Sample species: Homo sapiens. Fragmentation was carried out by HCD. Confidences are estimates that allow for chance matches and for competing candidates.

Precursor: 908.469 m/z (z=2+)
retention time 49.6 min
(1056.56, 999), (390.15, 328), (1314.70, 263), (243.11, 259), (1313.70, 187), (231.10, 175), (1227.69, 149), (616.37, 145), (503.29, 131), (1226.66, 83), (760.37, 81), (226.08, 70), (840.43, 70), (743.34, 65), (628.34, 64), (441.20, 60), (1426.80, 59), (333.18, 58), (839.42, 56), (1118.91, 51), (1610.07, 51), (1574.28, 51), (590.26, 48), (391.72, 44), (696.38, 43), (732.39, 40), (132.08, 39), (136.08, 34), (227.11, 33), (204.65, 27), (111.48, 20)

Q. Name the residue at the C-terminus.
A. Lysine, K.

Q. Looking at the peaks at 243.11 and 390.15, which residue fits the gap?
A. That is a gap of 147.04, so it matches methionine (M) with oxidation (residue mass 147.04).

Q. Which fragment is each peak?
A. y3 (333.18), y5 (503.29), y6 (616.37), y10 (1056.56), y12 (1226.66), y13 (1313.70), b2 (243.11), b3 (390.15), b5 (590.26), b7 (760.37), b2-NH3 (226.08), b7-NH3 (743.34), b8-H2O (839.42), int(PE) (227.11), y13 isotope (1314.70)

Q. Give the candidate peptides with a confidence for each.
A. NQM(ox)LSGIPEVDLGIDAK
Est. probability: 0.99
Next best: none

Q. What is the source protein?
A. Splicing factor C9orf78 (C9orf78, Q9NZ63), residues 167 to 183.